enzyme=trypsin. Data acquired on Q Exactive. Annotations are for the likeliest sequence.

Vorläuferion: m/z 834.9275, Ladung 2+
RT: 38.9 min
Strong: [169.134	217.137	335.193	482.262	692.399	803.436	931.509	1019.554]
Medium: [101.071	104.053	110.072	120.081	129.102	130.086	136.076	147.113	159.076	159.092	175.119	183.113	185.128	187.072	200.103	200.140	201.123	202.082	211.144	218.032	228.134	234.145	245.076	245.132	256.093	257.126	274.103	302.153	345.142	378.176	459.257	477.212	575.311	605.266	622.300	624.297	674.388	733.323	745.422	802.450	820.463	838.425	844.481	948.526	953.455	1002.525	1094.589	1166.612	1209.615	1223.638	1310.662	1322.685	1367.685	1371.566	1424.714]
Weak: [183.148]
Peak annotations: y1 +K (147.113) | y2 +S (234.145) | y3 +T (335.193) | y4 +F (482.262) | y6 +PL (692.399) | y7 +Q (820.463) | y8 +Q (948.526) | y9 +A (1019.554) | y10 +F (1166.612) | y11 +G (1223.638) | y12 +S (1310.662) | y13 +G (1367.685) | y14 +G (1424.714) | b2 +LM (245.132) | b3 +G (302.153) | y1-H2O (129.102) | y1-NH3 (130.086) | y6-H2O (674.388) | y7-H2O (802.450) | y7-NH3 (803.436) | y9-NH3 (1002.525) | y10-NH3++ (575.311) | a2 (217.137) | int(PL-CO) (183.148) | int(AQ) (200.103) | int(GGS) (202.082) | int(PL) (211.144) | int(QQ) (257.126) | int(PLFT) (459.257) | imm(Q) (101.071) | imm(M) (104.053) | imm(F) (120.081)
Candidate: LMGGSGFAQQPLFTSK - very high
Modified residues: none; Formula: C75H117N19O22S; Error: +3.8 ppm; Bond coverage: 13 of 15; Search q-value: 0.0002; Observed mass: 1667.840 Da; Order not shown by the fragments: L1-M2, P11-L12